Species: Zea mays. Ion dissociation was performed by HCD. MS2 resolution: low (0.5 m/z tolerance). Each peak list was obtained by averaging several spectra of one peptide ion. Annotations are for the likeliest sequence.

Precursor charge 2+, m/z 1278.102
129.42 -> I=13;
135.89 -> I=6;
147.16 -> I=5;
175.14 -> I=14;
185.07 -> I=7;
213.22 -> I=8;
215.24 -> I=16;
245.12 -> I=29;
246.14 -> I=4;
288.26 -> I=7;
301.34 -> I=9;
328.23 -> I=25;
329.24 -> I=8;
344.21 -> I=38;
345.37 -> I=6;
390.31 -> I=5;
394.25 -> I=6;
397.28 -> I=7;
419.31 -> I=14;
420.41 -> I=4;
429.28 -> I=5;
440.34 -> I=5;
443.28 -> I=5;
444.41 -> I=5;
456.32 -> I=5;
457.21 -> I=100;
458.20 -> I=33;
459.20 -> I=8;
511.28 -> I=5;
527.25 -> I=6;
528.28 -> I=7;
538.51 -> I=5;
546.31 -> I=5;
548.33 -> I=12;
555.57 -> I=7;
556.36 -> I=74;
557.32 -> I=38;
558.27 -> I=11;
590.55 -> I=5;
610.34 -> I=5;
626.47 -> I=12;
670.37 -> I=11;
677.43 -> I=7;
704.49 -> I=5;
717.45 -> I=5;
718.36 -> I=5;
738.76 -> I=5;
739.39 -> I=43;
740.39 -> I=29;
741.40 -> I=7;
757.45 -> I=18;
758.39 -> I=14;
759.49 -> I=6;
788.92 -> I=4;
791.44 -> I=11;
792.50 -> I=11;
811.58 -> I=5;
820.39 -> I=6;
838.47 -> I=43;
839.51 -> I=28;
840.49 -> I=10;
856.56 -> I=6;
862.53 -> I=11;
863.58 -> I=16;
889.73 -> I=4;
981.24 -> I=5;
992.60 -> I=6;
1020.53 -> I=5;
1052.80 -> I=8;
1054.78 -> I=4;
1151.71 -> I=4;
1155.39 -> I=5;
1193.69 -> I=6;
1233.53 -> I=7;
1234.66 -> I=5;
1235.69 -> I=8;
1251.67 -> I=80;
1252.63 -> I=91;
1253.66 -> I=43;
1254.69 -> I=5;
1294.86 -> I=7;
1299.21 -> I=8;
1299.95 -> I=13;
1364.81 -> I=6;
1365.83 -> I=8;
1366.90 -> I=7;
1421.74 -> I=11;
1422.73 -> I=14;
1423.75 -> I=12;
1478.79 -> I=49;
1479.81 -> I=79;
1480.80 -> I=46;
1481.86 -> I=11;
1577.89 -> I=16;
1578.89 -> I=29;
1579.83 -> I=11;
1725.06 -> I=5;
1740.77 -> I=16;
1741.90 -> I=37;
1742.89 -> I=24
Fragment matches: y1 at 175.14 | y2 at 288.26 | b4-H2O at 397.28 | y3 at 419.31 | y3 iso1 at 420.41 | y4 at 548.33 | b6-H2O at 610.34 | y5 at 677.43 | y6 at 792.50 | y15-H2O 2+ at 862.53 | y7 at 863.58 | y8 at 992.60 | y10-NH3 at 1235.69 | y10 at 1252.63 | y10 iso1 at 1253.66 | y11 at 1365.83 | y11 iso1 at 1366.90 | y12 at 1422.73 | y12 iso1 at 1423.75 | y13 at 1479.81 | y13 iso1 at 1480.80 | y14 at 1578.89 | y14 iso1 at 1579.83 | y15 at 1741.90 | y15 iso1 at 1742.89
First choice: AVDEVNSVYVGGLPYEAN(deam)EEMLR
Probability: 98%
Molecular formula: C111H171N27O40S
Share of listed intensity explained: 33%
Bonds covered: 14 of 22
Stretches of unproven order: A1-V8, P14-Y15